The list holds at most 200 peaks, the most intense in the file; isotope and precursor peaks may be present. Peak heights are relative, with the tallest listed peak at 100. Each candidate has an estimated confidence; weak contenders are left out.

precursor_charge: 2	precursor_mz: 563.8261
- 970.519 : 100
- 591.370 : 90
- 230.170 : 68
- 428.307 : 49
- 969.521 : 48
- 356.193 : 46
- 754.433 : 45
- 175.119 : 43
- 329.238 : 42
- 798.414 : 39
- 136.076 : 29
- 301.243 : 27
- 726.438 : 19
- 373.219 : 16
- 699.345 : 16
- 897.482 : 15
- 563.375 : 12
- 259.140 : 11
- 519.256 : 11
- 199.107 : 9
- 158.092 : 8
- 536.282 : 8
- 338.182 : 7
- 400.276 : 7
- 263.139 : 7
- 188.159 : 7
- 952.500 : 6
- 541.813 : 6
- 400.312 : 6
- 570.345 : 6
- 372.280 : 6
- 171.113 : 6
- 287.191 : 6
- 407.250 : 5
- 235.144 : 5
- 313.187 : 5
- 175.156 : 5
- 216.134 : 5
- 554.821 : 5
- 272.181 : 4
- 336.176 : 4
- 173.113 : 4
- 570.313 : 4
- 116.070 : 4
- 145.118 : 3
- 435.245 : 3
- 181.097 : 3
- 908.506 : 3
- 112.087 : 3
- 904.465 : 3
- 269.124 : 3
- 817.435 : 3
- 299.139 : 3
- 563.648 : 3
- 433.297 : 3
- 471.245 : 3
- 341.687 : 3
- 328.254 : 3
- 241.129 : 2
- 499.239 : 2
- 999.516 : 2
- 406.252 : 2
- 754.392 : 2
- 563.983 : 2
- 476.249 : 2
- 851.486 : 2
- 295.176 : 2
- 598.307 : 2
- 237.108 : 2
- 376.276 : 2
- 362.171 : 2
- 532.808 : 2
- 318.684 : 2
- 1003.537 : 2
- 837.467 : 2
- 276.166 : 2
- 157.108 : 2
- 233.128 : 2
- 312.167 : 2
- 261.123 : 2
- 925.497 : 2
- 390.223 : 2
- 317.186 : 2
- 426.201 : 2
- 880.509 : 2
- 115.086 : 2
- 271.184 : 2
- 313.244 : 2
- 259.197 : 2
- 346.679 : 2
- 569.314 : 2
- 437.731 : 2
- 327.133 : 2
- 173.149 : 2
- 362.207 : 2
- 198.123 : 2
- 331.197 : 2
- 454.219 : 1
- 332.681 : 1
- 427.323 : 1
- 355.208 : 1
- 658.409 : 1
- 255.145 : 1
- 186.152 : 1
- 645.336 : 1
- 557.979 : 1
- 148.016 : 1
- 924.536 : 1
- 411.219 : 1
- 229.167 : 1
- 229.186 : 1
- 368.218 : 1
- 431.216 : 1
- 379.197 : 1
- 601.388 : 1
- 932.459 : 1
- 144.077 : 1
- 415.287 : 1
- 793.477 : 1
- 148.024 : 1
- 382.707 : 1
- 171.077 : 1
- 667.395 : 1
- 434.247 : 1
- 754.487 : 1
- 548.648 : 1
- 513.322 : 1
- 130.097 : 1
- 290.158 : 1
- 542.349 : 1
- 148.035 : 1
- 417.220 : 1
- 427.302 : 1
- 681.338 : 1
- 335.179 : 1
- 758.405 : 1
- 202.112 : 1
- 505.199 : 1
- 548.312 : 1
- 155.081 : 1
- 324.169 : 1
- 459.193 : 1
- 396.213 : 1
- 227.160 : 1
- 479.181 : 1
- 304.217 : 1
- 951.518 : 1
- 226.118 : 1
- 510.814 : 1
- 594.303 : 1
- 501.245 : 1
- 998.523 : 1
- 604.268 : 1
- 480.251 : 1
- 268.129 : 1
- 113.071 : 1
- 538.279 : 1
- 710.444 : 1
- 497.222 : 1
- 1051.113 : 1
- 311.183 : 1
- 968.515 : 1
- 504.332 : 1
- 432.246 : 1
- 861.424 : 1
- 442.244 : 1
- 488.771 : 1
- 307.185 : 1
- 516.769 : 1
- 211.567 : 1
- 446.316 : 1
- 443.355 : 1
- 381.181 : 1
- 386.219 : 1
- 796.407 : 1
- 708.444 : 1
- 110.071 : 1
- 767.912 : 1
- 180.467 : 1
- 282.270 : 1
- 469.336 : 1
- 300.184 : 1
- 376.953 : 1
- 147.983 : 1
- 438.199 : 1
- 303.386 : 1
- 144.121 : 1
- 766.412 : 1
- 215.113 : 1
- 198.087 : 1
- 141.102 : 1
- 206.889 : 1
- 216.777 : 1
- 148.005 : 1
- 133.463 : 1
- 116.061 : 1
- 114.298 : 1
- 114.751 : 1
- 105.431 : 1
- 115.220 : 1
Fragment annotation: 112.087 (imm(R-NH3)), 136.076 (imm(Y)), 157.108 (y1-H2O), 158.092 (y1-NH3), 171.113 (int(PT-CO)), 175.119 (y1), 181.097 (int(PT-H2O)), 199.107 (int(PT)), 230.170 (whole tag), 233.128 (int(YP-CO)), 235.144 (int(VY-CO)), 259.140 (y2-NH3), 261.123 (int(YP)), 263.139 (int(VY)), 276.166 (y2), 299.139 (int(YY-CO)), 301.243 (a1), 327.133 (int(YY)), 329.238 (b1), 355.208 (y3-H2O), 356.193 (y3-NH3), 362.171 (int(YPT)), 373.219 (y3), 400.312 (a2), 426.201 (int(VYY)), 428.307 (b2), 519.256 (y4-NH3), 536.282 (y4), 554.821 (p-H2O^2), 591.370 (b3), 681.338 (y5-H2O), 699.345 (y5), 726.438 (a4), 754.433 (b4), 798.414 (y6), 851.486 (b5)
Hits:
1. [TMT6plex]-VVYYPTR (almost certain)
Modifications: a TMT 6/10/11-plex tag on the N-terminus; Chemical formula: C51[13C]4H84N11[15N]O13; Calculated mass: 1125.6385 Da; Intensity explained: 58%; Backbone bonds with an ion: 6 of 6; Taxon: Mus musculus; Residues whose order the peaks leave open: none

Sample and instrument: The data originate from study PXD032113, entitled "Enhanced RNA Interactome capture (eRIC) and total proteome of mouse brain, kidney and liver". Derived from Mus musculus. Experimental condition: strain: C57BL/6J; genotype: wild type. Enzymatic digestion was performed using trypsin. Spectra were acquired on Orbitrap Fusion Lumos.